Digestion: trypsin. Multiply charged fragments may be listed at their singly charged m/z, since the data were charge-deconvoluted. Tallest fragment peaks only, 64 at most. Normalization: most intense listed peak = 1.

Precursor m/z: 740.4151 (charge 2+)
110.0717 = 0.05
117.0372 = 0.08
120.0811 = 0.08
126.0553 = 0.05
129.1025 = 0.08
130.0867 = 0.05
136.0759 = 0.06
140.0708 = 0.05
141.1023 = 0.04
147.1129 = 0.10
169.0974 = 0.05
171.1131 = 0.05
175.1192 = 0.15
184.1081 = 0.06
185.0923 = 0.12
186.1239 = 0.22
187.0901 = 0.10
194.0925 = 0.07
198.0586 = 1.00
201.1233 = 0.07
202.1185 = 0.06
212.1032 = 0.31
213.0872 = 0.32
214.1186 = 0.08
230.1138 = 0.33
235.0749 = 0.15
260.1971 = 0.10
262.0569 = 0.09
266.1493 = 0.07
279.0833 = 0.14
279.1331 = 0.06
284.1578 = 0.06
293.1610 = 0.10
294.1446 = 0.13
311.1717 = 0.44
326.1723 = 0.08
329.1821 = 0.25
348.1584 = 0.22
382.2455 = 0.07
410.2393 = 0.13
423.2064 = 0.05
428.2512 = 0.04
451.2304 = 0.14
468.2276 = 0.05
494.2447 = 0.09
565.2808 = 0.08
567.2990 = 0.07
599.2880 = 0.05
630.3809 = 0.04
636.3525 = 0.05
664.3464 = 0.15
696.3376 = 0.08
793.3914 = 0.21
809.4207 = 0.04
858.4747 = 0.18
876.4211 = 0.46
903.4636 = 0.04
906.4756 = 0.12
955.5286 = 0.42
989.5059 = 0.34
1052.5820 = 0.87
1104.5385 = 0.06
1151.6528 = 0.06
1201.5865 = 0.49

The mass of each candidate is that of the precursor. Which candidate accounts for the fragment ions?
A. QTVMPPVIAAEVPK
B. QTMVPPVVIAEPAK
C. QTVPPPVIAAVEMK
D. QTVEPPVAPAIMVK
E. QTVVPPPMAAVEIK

The answer is E. Counting the matched b and y ions gives 4 for A, 2 for B, 4 for C, 4 for D and 10 for E.

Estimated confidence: 99%
Annotated peaks:
* 147.1129 = y1
* 260.1971 = y2
* 630.3809 = y6
* 858.4747 = y8
* 955.5286 = y9
* 1052.5820 = y10
* 1151.6528 = y11
* 230.1138 = b2
* 329.1821 = b3
* 428.2512 = b4
* 129.1025 = y1-18
* 130.0867 = y1-17
* 212.1032 = b2-18
* 213.0872 = b2-17
* 311.1717 = b3-18
* 410.2393 = b4-18
* 202.1185 = a2
* 423.2064 = internal PPPM
* 468.2276 = internal PPMAA
* 494.2447 = internal PPPMA
* 565.2808 = internal PPPMAA
* 567.2990 = internal PPMAAV
* 599.2880 = internal PMAAVE